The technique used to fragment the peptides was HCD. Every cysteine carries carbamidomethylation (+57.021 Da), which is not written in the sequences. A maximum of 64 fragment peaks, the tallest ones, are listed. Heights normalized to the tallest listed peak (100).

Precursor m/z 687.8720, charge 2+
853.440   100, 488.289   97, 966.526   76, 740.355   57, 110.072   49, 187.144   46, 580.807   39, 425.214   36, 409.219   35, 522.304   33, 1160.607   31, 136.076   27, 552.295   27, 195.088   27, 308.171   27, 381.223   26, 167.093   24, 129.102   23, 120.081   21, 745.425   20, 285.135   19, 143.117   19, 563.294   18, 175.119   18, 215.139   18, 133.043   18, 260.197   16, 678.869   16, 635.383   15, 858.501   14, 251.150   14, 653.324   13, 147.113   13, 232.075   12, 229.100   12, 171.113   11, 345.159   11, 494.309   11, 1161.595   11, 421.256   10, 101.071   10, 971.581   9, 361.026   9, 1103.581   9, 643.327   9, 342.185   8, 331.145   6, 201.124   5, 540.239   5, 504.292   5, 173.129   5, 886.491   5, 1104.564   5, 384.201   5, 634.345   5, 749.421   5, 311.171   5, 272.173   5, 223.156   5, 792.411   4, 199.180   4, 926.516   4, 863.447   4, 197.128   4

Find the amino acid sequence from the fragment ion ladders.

The precursor appears at m/z 687.8720 with charge 2+; its neutral mass is 1373.729 Da.

y series, read from the C-terminus, starting from water plus a proton (19.018):
y1 175.119: +156.101 = R
y3 425.214: +250.095 = a gap that fits S + Y (order open)
y4 540.239: +115.025 = D
y5 653.324: +113.085 = L/I
y6 740.355: +87.031 = S
y7 853.440: +113.085 = L/I
y8 966.526: +113.086 = L/I
y9 1103.581: +137.055 = H
y10 1160.607: +57.026 = G
Last y ion to MH+: 214.13 = a gap that fits L/I + T (order open)

In the b series, reading runs from the N-terminus and begins at a proton (1.007):
b2 215.139: +214.132 = a gap that fits L/I + T (order open)
b4 409.219: +194.080 = a gap that fits G + H (order open)
b5 522.304: +113.085 = L/I
b6 635.383: +113.079 = L/I

What the steps support is [214.132 Da]GHLLSLD[250.095 Da]R; they leave the rest open. Leu and Ile weigh the same, so both are written L.

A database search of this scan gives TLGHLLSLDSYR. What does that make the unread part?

214.132 Da is TL, whose residues add up to 214.132.
250.095 Da is SY, whose residues add up to 250.095.
Whole peptide: calculated 1373.730 Da, measured 1373.729.

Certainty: very high, 99%
Assignments: 853.440 y7+, 966.526 y8+, 740.355 y6+, 110.072 H immonium, 187.144 a2+, 580.807 y10++, 425.214 y3+, 409.219 b4+, 522.304 b5+, 1160.607 y10+, 136.076 Y immonium, 552.295 y9++, 195.088 int. GH, 308.171 int. LGH, 381.223 a4+, 167.093 int. GH-CO, 143.117 int. LG-CO, 175.119 y1+, 215.139 b2+, 678.869 p-H2O++, 635.383 b6+, 251.150 int. HL, 653.324 y5+, 171.113 int. LG, 494.309 a5+, 421.256 int. LGHL, 1103.581 y9+, 201.124 int. LS, 540.239 y4+, 504.292 b5-H2O+, 173.129 int. LS-CO, 223.156 int. HL-CO, 197.128 b2-H2O+